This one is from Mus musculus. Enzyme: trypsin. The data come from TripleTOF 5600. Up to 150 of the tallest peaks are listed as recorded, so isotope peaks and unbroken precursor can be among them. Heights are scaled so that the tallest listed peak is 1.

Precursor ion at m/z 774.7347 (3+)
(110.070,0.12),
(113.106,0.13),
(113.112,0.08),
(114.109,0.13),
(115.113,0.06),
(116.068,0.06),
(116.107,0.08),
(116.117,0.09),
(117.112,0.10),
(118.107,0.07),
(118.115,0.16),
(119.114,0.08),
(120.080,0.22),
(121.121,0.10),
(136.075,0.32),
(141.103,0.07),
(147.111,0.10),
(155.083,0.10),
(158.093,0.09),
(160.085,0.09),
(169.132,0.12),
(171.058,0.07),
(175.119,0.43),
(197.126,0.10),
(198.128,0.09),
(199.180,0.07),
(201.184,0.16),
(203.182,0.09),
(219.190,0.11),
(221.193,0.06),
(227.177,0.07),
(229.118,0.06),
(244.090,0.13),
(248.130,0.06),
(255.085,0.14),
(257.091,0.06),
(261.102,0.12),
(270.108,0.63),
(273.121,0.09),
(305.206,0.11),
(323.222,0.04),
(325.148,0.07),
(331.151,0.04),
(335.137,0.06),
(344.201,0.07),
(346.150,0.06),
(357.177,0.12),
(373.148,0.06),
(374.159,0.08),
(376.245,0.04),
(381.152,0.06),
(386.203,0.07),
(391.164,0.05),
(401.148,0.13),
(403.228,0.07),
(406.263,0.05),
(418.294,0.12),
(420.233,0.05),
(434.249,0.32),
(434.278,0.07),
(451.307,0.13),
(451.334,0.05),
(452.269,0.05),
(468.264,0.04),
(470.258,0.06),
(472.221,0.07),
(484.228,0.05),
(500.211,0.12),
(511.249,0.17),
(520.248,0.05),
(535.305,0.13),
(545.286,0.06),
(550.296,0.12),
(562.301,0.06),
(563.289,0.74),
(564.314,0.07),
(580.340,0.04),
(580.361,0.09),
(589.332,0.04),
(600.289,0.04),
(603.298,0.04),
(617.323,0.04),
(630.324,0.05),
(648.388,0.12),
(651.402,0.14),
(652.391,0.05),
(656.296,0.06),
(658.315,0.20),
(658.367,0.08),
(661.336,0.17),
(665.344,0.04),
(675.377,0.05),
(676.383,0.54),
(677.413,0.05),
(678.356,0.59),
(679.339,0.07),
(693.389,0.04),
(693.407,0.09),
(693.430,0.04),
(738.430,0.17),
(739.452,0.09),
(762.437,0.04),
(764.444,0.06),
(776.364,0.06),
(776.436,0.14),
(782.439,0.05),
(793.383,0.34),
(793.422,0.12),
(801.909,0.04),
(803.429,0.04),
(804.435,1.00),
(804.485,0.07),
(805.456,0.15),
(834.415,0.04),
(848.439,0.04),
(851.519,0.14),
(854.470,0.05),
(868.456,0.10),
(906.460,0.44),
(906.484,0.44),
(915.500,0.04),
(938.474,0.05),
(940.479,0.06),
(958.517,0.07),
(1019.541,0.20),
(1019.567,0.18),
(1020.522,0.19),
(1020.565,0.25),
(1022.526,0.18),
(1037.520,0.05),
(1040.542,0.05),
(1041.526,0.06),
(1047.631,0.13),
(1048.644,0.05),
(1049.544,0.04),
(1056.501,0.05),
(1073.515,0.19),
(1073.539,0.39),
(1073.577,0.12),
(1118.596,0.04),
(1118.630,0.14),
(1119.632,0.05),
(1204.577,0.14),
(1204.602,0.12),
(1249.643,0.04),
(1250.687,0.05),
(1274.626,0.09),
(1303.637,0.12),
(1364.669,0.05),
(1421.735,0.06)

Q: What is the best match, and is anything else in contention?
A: [+304.2054]-EEIQPGDMVIIDQFIDR
Probability: 0.99
Other contenders: none close

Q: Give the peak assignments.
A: 113.106 is reporter; 113.112 is reporter; 114.109 is reporter; 115.113 is reporter; 116.107 is reporter; 116.117 is reporter; 117.112 is reporter; 118.107 is reporter; 118.115 is reporter; 119.114 is reporter; 121.121 is reporter; 158.093 is y1-NH3; 175.119 is y1; 229.118 is internal ID; 244.090 is internal DQ; 270.108 is internal PGD; 273.121 is y2-NH3; 344.201 is internal MVI; 357.177 is internal IDQ; 386.203 is y3-NH3; 401.148 is internal PGDM; 403.228 is y3; 406.263 is a1; 434.249 is b1; 470.258 is internal IIDQ; 535.305 is a2; 545.286 is b2-H2O; 550.296 is y4; 563.289 is b2; 648.388 is a3; 658.367 is b3-H2O; 661.336 is y5-NH3; 676.383 is b3; 678.356 is y5; 776.364 is y6-NH3; 793.383 is y6; 804.435 is b4; 906.460 is y7; 958.517 is b6; 1019.541 is y8; 1056.501 is b7-NH3; 1073.539 is b7; 1118.630 is y9; 1119.632 is y9 M+1; 1204.577 is b8; 1249.643 is y10; 1303.637 is b9; 1364.669 is y11; 1421.735 is y12

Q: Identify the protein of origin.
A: S-methyl-5'-thioadenosine phosphorylase (Mtap, Q9CQ65), residues 100 to 116.

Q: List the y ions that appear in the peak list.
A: y1, y3, y4, y5, y6, y7, y8, y9, y10, y11 and y12.

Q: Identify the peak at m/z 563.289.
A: That peak, m/z 563.289, is b2: the first 2 residues (EE), charge 1+.